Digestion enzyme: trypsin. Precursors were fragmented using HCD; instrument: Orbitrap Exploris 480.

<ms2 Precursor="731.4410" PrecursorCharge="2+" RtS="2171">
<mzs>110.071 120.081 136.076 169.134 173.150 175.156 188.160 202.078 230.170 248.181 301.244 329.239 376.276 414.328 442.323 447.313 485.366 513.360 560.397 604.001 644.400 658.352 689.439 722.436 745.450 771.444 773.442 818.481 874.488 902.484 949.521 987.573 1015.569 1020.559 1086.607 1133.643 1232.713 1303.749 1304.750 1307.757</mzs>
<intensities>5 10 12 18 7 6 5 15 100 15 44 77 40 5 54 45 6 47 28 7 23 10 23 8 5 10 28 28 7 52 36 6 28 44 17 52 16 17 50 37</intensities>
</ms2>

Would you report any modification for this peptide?
Reportable modification: yes; a TMT 6/10/11-plex tag on the N-terminus and a TMT 6/10/11-plex tag on K9.

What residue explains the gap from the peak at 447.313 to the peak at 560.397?
Gap 113.084: leucine or isoleucine (L/I), residue mass 113.084.

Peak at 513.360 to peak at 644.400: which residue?
With a residue mass of 131.040, methionine (M) matches the gap of 131.040.

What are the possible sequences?
(tmt)-VLAMEEIAK(tmt), probability 0.99

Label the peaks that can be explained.
230.170 = cleaved tag, 301.244 = a1, 329.239 = b1, 376.276 = y1, 414.328 = a2, 442.323 = b2, 447.313 = y2, 485.366 = a3, 513.360 = b3, 560.397 = y3, 644.400 = b4, 689.439 = y4, 722.436 = parent-18(2+), 745.450 = a5, 773.442 = b5, 818.481 = y5, 874.488 = a6, 902.484 = b6, 949.521 = y6, 987.573 = a7, 1015.569 = b7, 1020.559 = y7, 1086.607 = b8, 1133.643 = y8

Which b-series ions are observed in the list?
b1, b2, b3, b4, b5, b6, b7 and b8.